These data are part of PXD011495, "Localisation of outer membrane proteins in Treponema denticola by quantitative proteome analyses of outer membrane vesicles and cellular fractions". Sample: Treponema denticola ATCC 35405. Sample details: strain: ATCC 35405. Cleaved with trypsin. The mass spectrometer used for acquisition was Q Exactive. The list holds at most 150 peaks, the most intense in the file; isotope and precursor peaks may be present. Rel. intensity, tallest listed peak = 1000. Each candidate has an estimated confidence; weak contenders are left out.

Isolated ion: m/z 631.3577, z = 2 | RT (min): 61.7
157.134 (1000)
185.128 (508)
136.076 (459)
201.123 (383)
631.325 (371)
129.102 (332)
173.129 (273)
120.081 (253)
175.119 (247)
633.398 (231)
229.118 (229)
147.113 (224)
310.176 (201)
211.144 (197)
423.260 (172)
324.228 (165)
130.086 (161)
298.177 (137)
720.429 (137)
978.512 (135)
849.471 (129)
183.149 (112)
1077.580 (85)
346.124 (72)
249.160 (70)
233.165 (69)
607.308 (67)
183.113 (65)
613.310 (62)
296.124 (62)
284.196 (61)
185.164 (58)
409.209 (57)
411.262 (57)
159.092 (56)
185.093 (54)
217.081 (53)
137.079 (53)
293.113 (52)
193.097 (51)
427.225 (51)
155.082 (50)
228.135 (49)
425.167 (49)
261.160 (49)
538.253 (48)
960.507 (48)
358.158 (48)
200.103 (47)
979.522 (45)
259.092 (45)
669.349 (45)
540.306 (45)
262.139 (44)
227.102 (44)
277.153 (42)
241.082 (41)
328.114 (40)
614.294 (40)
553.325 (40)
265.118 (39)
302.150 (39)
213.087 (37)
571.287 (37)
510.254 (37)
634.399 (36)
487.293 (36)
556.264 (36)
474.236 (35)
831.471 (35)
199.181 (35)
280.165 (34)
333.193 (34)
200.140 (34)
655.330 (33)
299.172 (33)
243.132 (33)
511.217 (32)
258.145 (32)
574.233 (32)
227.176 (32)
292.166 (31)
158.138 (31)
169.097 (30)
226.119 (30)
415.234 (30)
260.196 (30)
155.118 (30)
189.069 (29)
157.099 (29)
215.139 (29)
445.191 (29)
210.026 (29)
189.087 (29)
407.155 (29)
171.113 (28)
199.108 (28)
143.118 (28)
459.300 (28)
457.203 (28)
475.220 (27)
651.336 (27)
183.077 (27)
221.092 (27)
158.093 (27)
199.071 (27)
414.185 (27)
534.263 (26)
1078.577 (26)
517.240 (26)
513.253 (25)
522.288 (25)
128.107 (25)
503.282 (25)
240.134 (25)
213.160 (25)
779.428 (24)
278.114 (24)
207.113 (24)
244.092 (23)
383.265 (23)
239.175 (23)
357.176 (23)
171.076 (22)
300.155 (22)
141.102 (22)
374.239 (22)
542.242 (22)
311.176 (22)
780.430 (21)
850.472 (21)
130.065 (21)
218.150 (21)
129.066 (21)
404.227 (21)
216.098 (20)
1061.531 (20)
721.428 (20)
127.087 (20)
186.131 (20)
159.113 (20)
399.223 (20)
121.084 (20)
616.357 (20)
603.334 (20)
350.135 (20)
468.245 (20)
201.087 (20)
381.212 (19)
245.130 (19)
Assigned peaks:
- 147.113: y1 +K
- 310.176: y2 +Y
- 423.260: y3 +L
- 633.398: y5 +PL
- 720.429: y6 +S
- 849.471: y7 +E
- 978.512: y8 +E
- 1077.580: y9 +V
- 185.128: b2 +AI
- 284.196: b3 +V
- 129.102: y1-H2O
- 130.086: y1-NH3
- 292.166: y2-H2O
- 960.507: y8-H2O
- 157.134: a2
- 157.099: SP-CO internal
- 183.149: PL-CO internal
- 185.093: SP internal
- 185.164: IV-CO internal
- 189.087: ES-CO internal
- 199.071: ES-H2O internal
- 199.181: LL-CO internal
- 201.123: VE-CO internal
- 211.144: PL internal
- 213.160: IV internal
- 217.081: ES internal
- 227.176: LL internal
- 229.118: VE internal
- 241.082: EE-H2O internal
- 249.160: LY-CO internal
- 259.092: EE internal
- 277.153: LY internal
- 280.165: SPL-H2O internal
- 298.177: SPL internal
- 324.228: PLL internal
- 328.114: EES-H2O internal
- 346.124: EES internal
- 358.158: VEE internal
- 411.262: SPLL internal
- 445.191: VEES internal
- 487.293: PLLY internal
- 136.076: immonium Y
- 137.079: immonium Y+i
- 158.138: a2+i
- 186.131: b2+i
- 634.399: y5+i
- 721.428: y6+i
- 850.472: y7+i
- 979.522: y8+i
- 1078.577: y9+i
Peptide: AIVEESPLLYK
P(correct): 99%
Modifications: none | Monoisotopic mass: 1260.6966 Da | Precursor mass error: +3.4 ppm | Intensity explained: 60% | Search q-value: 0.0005 | Observed mass: 1260.701 Da | Order not fixed by the main ion series: A1-I2, P7-L8